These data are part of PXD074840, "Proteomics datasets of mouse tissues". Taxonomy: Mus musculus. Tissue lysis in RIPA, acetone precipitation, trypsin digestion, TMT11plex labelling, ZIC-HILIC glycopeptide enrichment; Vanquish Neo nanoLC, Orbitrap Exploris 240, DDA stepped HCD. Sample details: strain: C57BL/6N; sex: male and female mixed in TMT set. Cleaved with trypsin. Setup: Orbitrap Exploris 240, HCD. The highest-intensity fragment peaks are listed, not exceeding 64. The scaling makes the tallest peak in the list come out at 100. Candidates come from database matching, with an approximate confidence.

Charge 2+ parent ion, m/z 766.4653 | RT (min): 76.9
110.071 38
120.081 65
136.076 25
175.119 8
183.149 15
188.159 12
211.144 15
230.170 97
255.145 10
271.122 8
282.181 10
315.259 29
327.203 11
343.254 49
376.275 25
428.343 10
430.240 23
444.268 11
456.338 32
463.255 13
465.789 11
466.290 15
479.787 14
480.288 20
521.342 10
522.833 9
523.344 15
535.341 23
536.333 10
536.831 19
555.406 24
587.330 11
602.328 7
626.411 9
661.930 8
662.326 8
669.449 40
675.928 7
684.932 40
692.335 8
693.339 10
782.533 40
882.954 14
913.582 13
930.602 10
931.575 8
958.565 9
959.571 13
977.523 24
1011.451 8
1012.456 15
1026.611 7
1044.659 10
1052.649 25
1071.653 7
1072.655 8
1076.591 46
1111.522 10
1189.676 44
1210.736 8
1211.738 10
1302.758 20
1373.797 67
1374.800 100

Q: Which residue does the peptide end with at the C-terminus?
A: Y, that is, tyrosine.

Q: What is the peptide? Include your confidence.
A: [TMT6plex]-LIVNLMRPLAY
Probability correct: 99%

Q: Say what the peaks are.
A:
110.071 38 ?
120.081 65 ?
136.076 25 Imm-Y
175.119 8 ?
183.149 15 ?
188.159 12 ?
211.144 15 ?
230.170 97 tag ion
255.145 10 ?
271.122 8 ?
282.181 10 PLA internal
315.259 29 a1
327.203 11 IVN internal
343.254 49 b1
376.275 25 ?
428.343 10 a2
430.240 23 ?
444.268 11 ?
456.338 32 b2
463.255 13 y4
465.789 11 ?
466.290 15 ?
479.787 14 ?
480.288 20 ?
521.342 10 ?
522.833 9 ?
523.344 15 ?
535.341 23 b7^2
536.333 10 ?
536.831 19 ?
555.406 24 b3
587.330 11 ?
602.328 7 y5-NH3
626.411 9 ?
661.930 8 ?
662.326 8 ?
669.449 40 b4
675.928 7 b10^2
684.932 40 ?
692.335 8 ?
693.339 10 ?
782.533 40 b5
882.954 14 ?
913.582 13 ?
930.602 10 ?
931.575 8 ?
958.565 9 ?
959.571 13 ?
977.523 24 y8
1011.451 8 ?
1012.456 15 ?
1026.611 7 ?
1044.659 10 ?
1052.649 25 b7-NH3
1071.653 7 ?
1072.655 8 ?
1076.591 46 y9
1111.522 10 ?
1189.676 44 y10
1210.736 8 ?
1211.738 10 ?
1302.758 20 ?
1373.797 67 ?
1374.800 100 ?